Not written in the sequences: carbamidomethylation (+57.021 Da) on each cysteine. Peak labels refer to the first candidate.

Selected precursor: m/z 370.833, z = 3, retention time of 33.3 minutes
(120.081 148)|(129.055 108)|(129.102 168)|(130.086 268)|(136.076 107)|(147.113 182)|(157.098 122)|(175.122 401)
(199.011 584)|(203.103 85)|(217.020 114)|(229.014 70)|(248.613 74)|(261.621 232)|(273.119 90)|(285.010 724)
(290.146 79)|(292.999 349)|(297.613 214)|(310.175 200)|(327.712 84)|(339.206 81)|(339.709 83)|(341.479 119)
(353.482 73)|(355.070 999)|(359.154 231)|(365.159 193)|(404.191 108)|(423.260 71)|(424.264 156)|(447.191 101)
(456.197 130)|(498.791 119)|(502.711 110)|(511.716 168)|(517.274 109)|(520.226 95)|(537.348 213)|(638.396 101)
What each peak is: {"y1": 175.122, "precursor-NH3+++": 365.159, "y8-NH3++": 511.716, "y7++": 456.197, "y4": 517.274, "y3": 404.191, "y7-H2O++": 447.191, "y8++": 520.226, "y2-NH3": 273.119, "y2": 290.146}
Rank 1: AQLQDLNDR with a calcium ion in place of two protons (+37.947 Da) (unlocalised)
Estimated confidence: good, 90%
From protein: Neurofilament light polypeptide (NEFL, P07196) | Residues: 92-100 | Precursor neutral mass: 1109.477 Da

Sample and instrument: Species sampled: Homo sapiens. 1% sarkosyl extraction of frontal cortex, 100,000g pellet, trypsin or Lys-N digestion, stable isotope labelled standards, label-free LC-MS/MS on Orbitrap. The sample: material: frontal cortex; clinical group: Alzheimer's disease. Digested with trypsin. MS2 spectra: HCD, acquired on Orbitrap Eclipse.